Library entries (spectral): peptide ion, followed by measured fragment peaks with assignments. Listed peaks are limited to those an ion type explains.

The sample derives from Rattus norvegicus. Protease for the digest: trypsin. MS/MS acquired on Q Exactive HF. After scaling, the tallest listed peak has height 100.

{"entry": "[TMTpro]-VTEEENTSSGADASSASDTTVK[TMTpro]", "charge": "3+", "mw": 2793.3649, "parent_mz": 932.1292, "mass_to_charge": [331.126,404.283,451.320,505.330,550.388,634.373,651.436,752.484,763.415,867.510,892.458,936.533,954.543,1006.500,1025.580,1079.554,1089.538,1094.602,1107.549,1112.612,1176.569,1194.580,1199.644,1263.600,1270.682,1281.613,1320.622,1338.635,1385.707,1409.672,1507.682,1524.699,1578.721,1595.737], "I": [12,23,100,10,54,24,37,38,43,29,67,10,59,56,24,8,34,7,83,24,37,31,24,19,7,13,17,12,8,20,16,15,9,8], "label": ["internal SGAD","b1","y1","b2","y2","b3","y3","y4","b4","y5","b5","y6-H2O","y6","b6","y7","a7","b7-H2O","y8-H2O","b7","y8","b8-H2O","b8","y9","b9-H2O","y10","b9","b10-H2O","b10","y11","b11","b12-NH3","b12","b13-NH3","b13"]}
How sure: confident, 99%

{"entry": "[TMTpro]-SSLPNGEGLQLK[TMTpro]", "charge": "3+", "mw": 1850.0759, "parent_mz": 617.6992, "mass_to_charge": [212.103,269.125,305.215,392.247,398.167,451.320,461.269,479.279,564.368,564.405,574.353,592.363,674.453,675.437,692.464,803.459,860.480,862.569,989.524,1029.519,1046.545], "I": [13,8,15,7,7,90,6,22,19,55,14,100,14,19,26,15,19,7,13,12,36], "label": ["internal PN","internal PNG","whole tag","b1","internal PNGE","y1","b2-H2O","b2","a3","y2","b3-H2O","b3","y3-H2O","y3-NH3","y3","b5","b6","y5","b7","b8-NH3","b8"]}
How sure: confident, 99%

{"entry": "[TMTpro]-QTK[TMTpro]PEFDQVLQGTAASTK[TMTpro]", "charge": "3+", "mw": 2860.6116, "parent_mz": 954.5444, "mass_to_charge": [305.214,433.272,451.319,552.367,639.399,710.437,781.473,882.521,939.543,966.622,1050.576,1067.600,1180.685,1192.718,1339.787,1454.813,1554.877,1582.871,1653.944,1663.922,1681.939,1795.023,1923.082,1980.103,2063.138,2081.151,2152.186,2861.618], "I": [7,9,16,17,33,31,24,13,46,32,11,25,20,13,9,69,16,100,23,6,92,53,28,11,11,9,5,34], "label": ["whole tag","b1","y1","y2","y3","y4","y5","y6","y7","b3","y8-NH3","y8","y9","b5","b6","b7","a8","b8","a9","b9-H2O","b9","b10","b11","b12","b13-H2O","b13","b14","prec"]}
How sure: confident, 99%

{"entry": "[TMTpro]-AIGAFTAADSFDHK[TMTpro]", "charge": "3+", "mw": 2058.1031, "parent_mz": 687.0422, "mass_to_charge": [110.071,120.081,305.214,376.251,451.320,489.335,546.357,588.379,617.394,703.406,736.467,764.463,847.499,850.474,865.510,918.538,936.549,937.504,1007.584,1052.532,1122.613,1123.568,1194.605,1295.656,1442.724,1471.738,1570.782,2059.117], "I": [43,74,24,33,73,28,35,90,100,49,9,63,56,25,50,23,13,41,12,25,15,28,27,16,13,16,17,70], "label": ["imm. H","imm. F","whole tag","b1","y1","b2","b3","y2","b4","y3","a5","b5","b6-H2O","y4","b6","b7-H2O","b7","y5","b8","y6","b9","y7","y8","y9","y10","b12","y12","prec"]}
How sure: confident, 99%

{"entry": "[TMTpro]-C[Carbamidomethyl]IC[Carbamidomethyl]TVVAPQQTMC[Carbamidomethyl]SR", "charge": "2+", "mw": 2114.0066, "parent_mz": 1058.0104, "mass_to_charge": [175.119,305.214,437.250,465.244,550.333,578.328,654.268,710.364,738.358,811.411,821.396,839.405,910.479,920.464,938.474,990.413,1007.438,1037.543,1061.449,1078.475,1108.580,1177.543], "I": [10,9,11,50,12,23,9,9,25,7,7,39,12,14,54,7,100,63,10,72,61,58], "label": ["y1","whole tag","a1","b1","a2","b2","y5","a3","b3","a4","b4-H2O","b4","a5","b5-H2O","b5","y8-NH3","y8","b6","y9-NH3","y9","b7","y10"]}
How sure: confident, 99%